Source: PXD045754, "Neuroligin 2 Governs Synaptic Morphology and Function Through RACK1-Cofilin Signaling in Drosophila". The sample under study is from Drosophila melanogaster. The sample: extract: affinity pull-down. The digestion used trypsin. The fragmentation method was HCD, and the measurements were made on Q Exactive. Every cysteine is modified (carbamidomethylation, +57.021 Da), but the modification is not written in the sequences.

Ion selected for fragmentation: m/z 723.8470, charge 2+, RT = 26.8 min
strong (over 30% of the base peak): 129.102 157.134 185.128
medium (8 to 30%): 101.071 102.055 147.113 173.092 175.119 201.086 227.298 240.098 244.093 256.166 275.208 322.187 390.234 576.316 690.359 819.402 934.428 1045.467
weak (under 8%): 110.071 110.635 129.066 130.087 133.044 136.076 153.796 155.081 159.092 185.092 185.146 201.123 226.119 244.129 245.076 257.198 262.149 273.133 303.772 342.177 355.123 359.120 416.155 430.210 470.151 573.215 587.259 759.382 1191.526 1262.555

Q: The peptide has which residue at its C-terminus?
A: Lysine (K)

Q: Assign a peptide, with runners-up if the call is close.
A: AIAEQDENWDKK (confident)

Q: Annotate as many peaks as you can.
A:
m/z 101.071: imm Q
m/z 102.055: imm E
m/z 129.102: y1-H2O
m/z 130.087: y1-NH3
m/z 147.113: y1
m/z 157.134: a2
m/z 159.092: imm W
m/z 173.092: internal-AE-CO
m/z 185.128: b2
m/z 201.086: internal-AE
m/z 244.093: internal-QD
m/z 244.129: internal-DK
m/z 245.076: internal-DE
m/z 256.166: b3
m/z 257.198: y2-H2O
m/z 275.208: y2
m/z 359.120: internal-DEN
m/z 390.234: y3
m/z 416.155: internal-NWD
m/z 430.210: internal-WDK
m/z 576.316: y4
m/z 587.259: y9-H2O^2+
m/z 690.359: y5
m/z 819.402: y6
m/z 934.428: y7
m/z 1045.467: y8-NH3
m/z 1191.526: y9
m/z 1262.555: y10

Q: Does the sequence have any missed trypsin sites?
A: The chain stayed uncut after K11, which makes 1.

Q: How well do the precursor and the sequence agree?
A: The theoretical m/z is 723.8466, which gives an error of +0.5 ppm.